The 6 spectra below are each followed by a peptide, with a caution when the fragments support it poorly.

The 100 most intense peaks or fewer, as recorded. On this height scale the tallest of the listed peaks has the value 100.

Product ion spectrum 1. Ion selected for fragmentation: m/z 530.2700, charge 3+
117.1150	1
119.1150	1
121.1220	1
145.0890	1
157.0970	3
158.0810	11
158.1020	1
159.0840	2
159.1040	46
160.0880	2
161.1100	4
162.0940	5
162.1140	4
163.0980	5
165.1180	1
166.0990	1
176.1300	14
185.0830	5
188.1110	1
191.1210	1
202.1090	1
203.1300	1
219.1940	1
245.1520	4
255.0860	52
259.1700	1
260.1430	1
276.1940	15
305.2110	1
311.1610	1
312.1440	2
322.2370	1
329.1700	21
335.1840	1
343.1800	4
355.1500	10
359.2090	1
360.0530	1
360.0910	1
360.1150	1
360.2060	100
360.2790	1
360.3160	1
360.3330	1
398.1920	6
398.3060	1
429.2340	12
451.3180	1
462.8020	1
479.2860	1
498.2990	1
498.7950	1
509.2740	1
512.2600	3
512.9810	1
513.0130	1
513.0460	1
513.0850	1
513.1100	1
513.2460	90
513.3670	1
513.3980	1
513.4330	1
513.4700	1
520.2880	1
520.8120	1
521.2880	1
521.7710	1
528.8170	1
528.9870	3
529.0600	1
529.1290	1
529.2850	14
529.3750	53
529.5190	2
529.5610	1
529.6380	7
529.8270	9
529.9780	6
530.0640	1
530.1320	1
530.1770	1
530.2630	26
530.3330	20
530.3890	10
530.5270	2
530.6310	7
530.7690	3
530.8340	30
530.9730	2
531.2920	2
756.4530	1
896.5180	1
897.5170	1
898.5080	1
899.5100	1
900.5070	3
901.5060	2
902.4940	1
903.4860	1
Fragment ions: none
Best hit: unknown

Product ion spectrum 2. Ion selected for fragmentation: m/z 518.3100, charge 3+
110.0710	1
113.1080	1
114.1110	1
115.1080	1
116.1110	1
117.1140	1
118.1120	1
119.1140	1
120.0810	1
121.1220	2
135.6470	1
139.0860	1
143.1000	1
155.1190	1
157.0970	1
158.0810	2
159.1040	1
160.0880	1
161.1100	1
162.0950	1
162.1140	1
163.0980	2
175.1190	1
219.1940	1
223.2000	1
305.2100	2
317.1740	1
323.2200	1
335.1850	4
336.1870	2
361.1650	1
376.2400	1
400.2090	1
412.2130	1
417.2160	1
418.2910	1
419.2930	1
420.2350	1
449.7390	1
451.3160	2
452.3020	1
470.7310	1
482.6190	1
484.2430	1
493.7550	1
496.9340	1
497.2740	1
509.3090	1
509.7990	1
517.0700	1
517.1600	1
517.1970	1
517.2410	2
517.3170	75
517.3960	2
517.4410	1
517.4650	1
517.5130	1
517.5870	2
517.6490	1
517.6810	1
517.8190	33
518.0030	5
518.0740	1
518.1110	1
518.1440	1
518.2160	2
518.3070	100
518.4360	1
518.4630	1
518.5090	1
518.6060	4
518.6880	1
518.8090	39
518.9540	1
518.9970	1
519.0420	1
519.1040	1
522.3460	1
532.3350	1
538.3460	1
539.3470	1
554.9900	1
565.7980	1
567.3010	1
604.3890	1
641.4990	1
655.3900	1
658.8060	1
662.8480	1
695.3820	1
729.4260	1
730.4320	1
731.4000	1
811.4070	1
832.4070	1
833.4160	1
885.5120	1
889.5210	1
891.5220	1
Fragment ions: none
Best hit: unknown

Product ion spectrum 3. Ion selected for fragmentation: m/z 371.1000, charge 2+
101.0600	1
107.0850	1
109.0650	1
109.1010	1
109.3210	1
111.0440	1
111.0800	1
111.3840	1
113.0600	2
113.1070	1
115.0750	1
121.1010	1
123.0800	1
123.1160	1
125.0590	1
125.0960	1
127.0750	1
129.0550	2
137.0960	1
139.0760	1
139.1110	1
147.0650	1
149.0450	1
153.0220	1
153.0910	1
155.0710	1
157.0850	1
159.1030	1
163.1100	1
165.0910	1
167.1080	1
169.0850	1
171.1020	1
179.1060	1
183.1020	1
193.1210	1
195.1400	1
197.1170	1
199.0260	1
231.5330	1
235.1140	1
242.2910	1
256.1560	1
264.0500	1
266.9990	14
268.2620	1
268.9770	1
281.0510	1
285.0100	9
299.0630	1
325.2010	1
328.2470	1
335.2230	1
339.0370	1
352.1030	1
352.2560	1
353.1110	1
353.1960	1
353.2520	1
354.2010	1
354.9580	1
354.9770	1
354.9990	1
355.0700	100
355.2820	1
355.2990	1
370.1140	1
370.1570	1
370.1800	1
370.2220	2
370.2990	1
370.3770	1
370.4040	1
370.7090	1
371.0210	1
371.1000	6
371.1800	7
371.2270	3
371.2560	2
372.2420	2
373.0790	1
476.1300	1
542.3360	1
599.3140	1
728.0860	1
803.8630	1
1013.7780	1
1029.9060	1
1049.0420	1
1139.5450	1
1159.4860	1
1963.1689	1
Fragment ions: none
Best hit: no confident match

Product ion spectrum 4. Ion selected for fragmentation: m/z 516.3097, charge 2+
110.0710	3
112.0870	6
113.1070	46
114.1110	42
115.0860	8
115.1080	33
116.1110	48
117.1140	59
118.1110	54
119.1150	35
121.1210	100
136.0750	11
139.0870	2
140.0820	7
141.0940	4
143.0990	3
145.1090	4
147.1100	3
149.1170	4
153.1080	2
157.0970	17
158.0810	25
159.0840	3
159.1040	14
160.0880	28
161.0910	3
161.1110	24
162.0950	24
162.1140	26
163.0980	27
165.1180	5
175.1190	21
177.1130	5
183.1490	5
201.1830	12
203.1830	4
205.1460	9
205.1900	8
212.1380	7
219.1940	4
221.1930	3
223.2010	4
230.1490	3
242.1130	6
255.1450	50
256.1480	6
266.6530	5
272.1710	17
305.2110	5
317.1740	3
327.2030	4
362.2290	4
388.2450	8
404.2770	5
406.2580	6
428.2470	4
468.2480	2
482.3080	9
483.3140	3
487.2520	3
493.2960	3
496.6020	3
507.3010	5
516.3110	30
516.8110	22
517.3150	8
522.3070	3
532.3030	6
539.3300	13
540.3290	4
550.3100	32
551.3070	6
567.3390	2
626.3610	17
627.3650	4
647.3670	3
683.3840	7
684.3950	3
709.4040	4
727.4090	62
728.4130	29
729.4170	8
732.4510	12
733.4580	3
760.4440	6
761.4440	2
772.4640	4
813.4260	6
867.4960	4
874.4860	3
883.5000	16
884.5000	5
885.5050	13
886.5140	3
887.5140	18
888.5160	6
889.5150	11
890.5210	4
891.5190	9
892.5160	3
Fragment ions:
- y1, 175.12
- y2, 272.17
- y4, 482.31
- y5, 539.33
- y6, 626.36
- b1, 406.26
- b2, 493.30
- b3, 550.31
- b4, 647.37
- b5, 760.44
- y2-NH3, 255.15
- y5-NH3, 522.31
- b3-H2O, 532.30
- a5, 732.45
- precursor-H2O++, 507.30
- precursor++, 516.31
- int(SGP), 242.11
- imm R-NH3, 112.09
- tag ion, 305.21
- reporter ion, 113.11
- reporter ion, 114.11
- reporter ion, 115.11
- reporter ion, 116.11
- reporter ion, 117.11
- reporter ion, 118.11
- reporter ion, 119.12
- reporter ion, 121.12
- y2-NH3 M+1, 256.15
- y4 M+1, 483.31
- precursor++ M+1, 516.81
- precursor++ M+2, 517.32
- y5 M+1, 540.33
- y6 M+1, 627.37
- a5 M+1, 733.46
- b5 M+1, 761.44
Best hit: (+304.21)-TSGPLPR
Conf.: leaning

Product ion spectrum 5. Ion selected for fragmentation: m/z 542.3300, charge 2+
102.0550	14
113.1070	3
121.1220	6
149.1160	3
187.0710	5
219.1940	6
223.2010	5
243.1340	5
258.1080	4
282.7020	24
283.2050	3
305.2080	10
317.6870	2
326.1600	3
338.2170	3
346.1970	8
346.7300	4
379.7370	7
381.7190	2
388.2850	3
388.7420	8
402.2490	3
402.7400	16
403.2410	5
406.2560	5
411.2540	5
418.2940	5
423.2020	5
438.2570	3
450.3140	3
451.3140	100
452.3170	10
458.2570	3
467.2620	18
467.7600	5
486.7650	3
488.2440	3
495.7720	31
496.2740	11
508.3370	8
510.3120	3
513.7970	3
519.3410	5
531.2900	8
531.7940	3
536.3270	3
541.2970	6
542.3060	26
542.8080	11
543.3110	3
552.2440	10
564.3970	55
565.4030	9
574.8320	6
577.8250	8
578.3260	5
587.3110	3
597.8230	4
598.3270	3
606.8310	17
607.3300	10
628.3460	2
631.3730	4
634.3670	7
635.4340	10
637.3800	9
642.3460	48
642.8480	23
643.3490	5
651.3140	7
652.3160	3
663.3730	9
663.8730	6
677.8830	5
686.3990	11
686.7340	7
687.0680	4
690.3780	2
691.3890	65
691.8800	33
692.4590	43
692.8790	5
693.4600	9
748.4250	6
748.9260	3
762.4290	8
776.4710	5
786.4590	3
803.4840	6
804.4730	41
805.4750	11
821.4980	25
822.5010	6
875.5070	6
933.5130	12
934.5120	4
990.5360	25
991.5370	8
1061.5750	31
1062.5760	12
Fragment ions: none
Best hit: no reliable match

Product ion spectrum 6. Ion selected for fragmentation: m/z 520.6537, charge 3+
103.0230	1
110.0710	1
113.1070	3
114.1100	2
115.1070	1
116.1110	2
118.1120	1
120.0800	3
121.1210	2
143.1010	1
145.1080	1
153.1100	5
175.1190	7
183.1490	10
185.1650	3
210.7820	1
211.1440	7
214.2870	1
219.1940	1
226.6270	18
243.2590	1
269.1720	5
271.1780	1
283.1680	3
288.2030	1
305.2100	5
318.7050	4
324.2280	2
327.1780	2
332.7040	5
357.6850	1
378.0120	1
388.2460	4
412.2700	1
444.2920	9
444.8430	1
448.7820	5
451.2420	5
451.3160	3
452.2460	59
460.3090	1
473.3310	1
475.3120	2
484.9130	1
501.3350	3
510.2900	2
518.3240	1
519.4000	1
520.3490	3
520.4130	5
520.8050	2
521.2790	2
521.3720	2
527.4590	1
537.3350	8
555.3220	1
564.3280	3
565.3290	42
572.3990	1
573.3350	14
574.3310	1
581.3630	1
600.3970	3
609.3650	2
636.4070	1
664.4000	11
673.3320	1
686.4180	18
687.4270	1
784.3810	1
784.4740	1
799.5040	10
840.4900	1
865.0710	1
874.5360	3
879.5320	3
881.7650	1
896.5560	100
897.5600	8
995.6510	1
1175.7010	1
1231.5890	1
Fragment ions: none
Best hit: none found

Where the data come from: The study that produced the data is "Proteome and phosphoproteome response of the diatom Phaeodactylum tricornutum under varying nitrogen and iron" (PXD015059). The sample comes from Phaeodactylum tricornutum. Protease used: trypsin. Recorded on LTQ Orbitrap Velos.